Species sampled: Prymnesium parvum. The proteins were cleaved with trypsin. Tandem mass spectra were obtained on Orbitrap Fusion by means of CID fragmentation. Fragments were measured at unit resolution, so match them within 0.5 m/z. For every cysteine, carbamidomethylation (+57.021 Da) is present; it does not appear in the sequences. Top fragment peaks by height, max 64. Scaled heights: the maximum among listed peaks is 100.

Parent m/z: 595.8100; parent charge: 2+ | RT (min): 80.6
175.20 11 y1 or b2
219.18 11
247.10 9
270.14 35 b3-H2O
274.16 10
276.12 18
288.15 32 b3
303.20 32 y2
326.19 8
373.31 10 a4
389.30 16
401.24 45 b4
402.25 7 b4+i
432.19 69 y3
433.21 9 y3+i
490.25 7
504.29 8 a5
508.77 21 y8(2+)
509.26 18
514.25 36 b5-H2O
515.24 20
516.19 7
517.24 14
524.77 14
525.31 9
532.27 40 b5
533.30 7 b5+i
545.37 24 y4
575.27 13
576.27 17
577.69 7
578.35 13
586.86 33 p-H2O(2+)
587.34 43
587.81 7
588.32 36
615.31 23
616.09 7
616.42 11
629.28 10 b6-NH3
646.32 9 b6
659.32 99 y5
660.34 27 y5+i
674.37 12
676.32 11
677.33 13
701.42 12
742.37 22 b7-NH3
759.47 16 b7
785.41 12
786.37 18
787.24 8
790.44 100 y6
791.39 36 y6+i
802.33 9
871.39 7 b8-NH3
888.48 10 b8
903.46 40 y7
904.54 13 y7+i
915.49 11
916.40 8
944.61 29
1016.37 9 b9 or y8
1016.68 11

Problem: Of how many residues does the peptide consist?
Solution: 10 residues long.

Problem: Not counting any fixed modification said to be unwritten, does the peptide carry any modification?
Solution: The answer is no.

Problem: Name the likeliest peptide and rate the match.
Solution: SSLLMNLEQR (prob. 99%)

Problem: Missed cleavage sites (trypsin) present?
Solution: Count: 0.

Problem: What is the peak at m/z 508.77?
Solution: At m/z 508.77 the ion is y8(2+), which denotes the last 8 residues (LLMNLEQR), charge 2+.

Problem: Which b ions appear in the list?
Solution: b3, b4, b5, b6, b7 and b8.

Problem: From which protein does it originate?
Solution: Mitochondrial-processing peptidase subunit alpha (AB1Y20_007074, A0AB34J273), residues 397 to 406.